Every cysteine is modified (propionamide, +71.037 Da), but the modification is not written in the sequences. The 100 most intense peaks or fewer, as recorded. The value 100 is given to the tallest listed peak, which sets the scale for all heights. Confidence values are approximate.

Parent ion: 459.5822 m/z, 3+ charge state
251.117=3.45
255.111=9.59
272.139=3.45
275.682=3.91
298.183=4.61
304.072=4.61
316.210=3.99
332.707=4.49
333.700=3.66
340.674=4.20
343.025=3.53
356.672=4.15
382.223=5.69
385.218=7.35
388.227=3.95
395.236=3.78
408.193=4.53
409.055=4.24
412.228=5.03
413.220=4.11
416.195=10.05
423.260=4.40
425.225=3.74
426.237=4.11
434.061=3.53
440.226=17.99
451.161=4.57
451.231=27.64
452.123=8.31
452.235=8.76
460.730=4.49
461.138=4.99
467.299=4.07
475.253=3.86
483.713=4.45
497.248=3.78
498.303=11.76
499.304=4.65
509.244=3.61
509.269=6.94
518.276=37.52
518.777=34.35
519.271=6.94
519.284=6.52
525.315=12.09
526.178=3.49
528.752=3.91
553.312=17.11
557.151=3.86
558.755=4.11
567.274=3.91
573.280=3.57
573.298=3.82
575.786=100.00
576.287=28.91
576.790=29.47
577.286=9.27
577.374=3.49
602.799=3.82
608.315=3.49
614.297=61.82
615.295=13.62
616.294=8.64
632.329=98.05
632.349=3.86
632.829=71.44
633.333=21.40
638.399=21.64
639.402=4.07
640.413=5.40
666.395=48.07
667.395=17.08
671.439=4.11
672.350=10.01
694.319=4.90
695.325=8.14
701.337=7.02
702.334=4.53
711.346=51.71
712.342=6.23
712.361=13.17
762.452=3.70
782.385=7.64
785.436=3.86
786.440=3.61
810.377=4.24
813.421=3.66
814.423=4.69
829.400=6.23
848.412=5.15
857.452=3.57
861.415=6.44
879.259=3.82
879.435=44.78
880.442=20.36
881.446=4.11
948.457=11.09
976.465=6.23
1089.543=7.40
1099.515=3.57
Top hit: LIDRPAPYFER (confidence 99%)
Monoisotopic mass: 1375.7248 Da | Precursor mass error: -0.0 ppm | Backbone bonds with an ion: 8 of 10 | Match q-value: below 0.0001 | Observed mass: 1375.725 Da | Termini: one end was not made by the enzyme | Order not shown by the fragments: F9-R11
Assignments: 298.183 b5++, 333.700 b6++, 382.223 b7++, 385.218 internal IDR, 408.193 internal PYF, 440.226 y7++, 451.231 y3, 452.235 y3 M+1, 498.303 b4, 499.304 b4 M+1, 509.269 y8-H2O++, 518.276 y8++, 518.777 y8++ M+1, 567.274 y9-NH3++, 575.786 y9++, 576.287 y9++ M+1, 576.790 y9++ M+2, 614.297 y4, 615.295 y4 M+1, 616.294 y4 M+2, 632.329 y10++, 632.829 y10++ M+1, 633.333 y10++ M+2, 638.399 a6, 639.402 a6 M+1, 666.395 b6, 667.395 b6 M+1, 694.319 y5-NH3, 711.346 y5, 782.385 y6, 861.415 y7-H2O, 879.435 y7, 880.442 y7 M+1, 881.446 y7 M+2

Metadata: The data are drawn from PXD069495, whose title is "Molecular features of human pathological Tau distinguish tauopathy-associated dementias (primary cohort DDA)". The sample analysed here came from Homo sapiens. Experimental condition: material: cerebral cortex; clinical group: Alzheimer disease; extract: sarkosyl-insoluble fraction. The proteins underwent trypsin digestion. Data acquired on timsTOF Pro.